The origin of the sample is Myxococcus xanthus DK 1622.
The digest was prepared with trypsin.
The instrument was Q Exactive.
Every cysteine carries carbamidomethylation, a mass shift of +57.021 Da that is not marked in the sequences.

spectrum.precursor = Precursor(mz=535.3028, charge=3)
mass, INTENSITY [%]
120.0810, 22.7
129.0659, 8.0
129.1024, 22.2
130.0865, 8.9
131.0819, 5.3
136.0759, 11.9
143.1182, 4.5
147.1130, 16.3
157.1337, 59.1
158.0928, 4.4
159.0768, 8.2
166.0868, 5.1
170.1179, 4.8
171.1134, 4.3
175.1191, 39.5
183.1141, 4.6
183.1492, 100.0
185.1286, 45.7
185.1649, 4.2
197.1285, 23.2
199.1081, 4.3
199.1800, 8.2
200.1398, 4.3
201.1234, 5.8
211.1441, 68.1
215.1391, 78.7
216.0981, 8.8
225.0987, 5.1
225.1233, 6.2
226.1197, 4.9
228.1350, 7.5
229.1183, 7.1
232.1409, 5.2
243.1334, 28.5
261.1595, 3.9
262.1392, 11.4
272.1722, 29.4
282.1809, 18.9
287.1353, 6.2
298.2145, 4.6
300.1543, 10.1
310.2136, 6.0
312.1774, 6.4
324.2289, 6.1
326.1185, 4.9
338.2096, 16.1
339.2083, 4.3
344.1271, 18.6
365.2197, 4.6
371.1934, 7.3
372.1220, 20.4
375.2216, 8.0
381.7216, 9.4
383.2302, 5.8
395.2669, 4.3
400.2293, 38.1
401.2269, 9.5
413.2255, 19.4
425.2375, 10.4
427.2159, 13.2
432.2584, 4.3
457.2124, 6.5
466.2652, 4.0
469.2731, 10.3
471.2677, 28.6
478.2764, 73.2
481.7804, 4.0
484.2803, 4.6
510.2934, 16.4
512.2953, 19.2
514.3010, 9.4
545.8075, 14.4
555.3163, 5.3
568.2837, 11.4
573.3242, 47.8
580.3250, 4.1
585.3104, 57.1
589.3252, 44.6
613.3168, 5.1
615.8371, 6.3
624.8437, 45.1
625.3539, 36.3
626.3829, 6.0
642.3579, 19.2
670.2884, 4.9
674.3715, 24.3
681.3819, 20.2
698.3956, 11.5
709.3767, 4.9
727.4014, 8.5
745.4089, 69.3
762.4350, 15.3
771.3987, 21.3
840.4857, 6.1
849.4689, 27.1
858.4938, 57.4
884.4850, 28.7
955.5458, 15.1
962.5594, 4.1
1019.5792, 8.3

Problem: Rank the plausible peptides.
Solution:
- EIIASAGLSHLVTHR: 99%

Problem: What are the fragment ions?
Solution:
y1-NH3: 158.09
y1: 175.12
a2: 215.14
int SAG: 216.10
b2-H2O: 225.12
b2: 243.13
int ASAG: 287.14
int IIA: 298.21
y2: 312.18
b3-H2O: 338.21
y6++: 381.72
y3: 413.23
y7++: 425.24
y8++: 481.78
y9++: 510.29
y4: 512.30
y10++: 545.81
y11-H2O++: 580.33
y11++: 589.33
y12-H2O++: 615.84
y12++: 624.84
y13++: 681.38
y6-NH3: 745.41
y6: 762.44
y7: 849.47
y8: 962.56
y9: 1019.58
Likely co-fragmented peptide: LPLATPTLDK (2+), giving y1 147.11, b2 211.14, y2 262.14, b3 324.23, y3 375.22, b4 395.27, y5 573.32, y6 674.37, y8 858.49, y9 955.55